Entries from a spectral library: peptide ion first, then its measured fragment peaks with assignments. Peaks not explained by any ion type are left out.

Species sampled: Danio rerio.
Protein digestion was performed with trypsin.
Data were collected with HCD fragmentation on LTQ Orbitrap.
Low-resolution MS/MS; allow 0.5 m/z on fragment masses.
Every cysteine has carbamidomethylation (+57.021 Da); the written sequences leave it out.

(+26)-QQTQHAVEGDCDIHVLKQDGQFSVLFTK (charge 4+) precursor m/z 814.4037
129.06 999 y1-H2O
147.15 330 y1
155.06 306 b1
248.05 615 y2
283.16 379 b2
325.12 395 b5 2+
360.74 459 b6 2+
367.18 316 b3-NH3
395.15 397 y3
410.37 205 b7 2+
508.48 177 y4
649.36 279 b5
694.47 235 y6
805.59 324 y14 2+
823.80 345 b14 2+
841.49 445 y7
929.38 305 b16 2+
969.70 181 y8
1026.58 430 y9
1115.49 180 b19 2+
1268.52 233 y22 2+
1269.60 268 y11
1395.58 374 b12
1510.89 280 y13
Conf.: 0.85